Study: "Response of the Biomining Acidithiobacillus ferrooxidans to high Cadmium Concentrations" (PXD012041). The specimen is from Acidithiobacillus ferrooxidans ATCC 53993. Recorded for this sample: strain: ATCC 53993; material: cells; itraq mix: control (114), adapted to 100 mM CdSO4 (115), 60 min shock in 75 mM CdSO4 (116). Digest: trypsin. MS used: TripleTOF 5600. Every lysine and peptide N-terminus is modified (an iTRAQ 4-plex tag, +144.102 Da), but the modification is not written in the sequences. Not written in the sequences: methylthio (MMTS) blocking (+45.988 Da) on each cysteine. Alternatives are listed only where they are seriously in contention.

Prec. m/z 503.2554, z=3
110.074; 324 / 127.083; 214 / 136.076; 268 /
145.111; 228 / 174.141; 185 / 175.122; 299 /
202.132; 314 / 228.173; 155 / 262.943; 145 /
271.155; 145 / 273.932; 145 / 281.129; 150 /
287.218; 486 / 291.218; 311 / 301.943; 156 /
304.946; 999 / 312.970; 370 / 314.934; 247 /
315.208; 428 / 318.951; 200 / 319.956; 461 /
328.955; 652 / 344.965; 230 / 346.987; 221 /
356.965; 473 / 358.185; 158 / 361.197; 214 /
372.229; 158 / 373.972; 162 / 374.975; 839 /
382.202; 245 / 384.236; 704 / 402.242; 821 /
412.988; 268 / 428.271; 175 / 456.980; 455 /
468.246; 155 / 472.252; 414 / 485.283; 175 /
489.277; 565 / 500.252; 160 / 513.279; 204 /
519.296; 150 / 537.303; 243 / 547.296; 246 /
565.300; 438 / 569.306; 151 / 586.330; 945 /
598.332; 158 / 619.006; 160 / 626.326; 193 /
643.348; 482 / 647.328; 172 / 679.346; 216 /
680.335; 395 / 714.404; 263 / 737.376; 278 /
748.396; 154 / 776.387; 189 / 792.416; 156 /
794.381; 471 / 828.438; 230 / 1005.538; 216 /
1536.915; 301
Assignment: GLSYDGGAGPNSIR - firm
Precursor error: -6.9 ppm; Intensity explained: 38%; Bonds covered: 9 of 13; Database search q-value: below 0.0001; Residues whose order the peaks leave open: L2-S3, N11-I13
Peak assignments: Y immonium 136.076, tag ion 145.111, y1 175.122, b1 202.132, a2 287.218, b3-H2O 384.236, b3 402.242, y4-NH3 472.252, y4 489.277, b4-H2O 547.296, b4 565.300, y5-NH3 569.306, y5 586.330, y6-NH3 626.326, y6 643.348, b5 680.335, b7 794.381, y9 828.438